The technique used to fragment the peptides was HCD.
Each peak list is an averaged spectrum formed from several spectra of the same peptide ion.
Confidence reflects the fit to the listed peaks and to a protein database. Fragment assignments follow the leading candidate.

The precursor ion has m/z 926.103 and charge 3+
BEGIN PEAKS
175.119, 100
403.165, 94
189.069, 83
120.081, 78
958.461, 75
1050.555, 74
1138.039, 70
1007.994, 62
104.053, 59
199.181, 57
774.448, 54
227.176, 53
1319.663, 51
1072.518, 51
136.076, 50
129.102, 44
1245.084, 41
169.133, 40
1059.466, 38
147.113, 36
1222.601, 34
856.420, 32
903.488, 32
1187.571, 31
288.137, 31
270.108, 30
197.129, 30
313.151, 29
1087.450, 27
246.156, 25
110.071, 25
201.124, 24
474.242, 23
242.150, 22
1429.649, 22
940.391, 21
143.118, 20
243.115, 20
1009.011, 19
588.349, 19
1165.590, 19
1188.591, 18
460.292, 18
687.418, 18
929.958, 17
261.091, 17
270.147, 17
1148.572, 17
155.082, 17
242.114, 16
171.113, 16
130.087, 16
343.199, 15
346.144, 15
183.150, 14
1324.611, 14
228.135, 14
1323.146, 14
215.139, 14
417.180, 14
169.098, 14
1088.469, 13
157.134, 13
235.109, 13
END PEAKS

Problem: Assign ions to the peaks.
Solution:
mz,ion
175.119,y1 +R
246.156,y2 +A
460.292,y4 +TI
588.349,y5 +Q
687.418,y6 +V
774.448,y7 +S
903.488,y8 +E
1050.555,y9 +F
1187.571,y10 +D[+21.9819]
856.420,y16(2+)
929.958,y17(2+) +F
958.461,y18(2+) +G
1007.994,y19(2+) +V
1072.518,y20(2+) +E
1138.039,y21(2+) +M
1245.084,y23(2+) +DV
1323.146,y25(2+) +GV
189.069,b2 +MG
288.137,b3 +V
403.165,b4 +D
1324.611,y12-NH3
155.082,int. PG
169.133,int. PV-CO
197.129,int. PV
215.139,int. TI
228.135,int. VQ
242.114,int. SPG
261.091,int. ME
343.199,int. QTI
346.144,int. DVM
417.180,int. MEVG
104.053,imm. M
120.081,imm. F
1188.591,y10 M+1

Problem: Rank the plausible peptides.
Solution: MGVDVMEVGFPVSSPGDFESVQTIAR with a sodium ion in place of a proton (+21.982 Da); the site is not settled
Chance of being right: 99%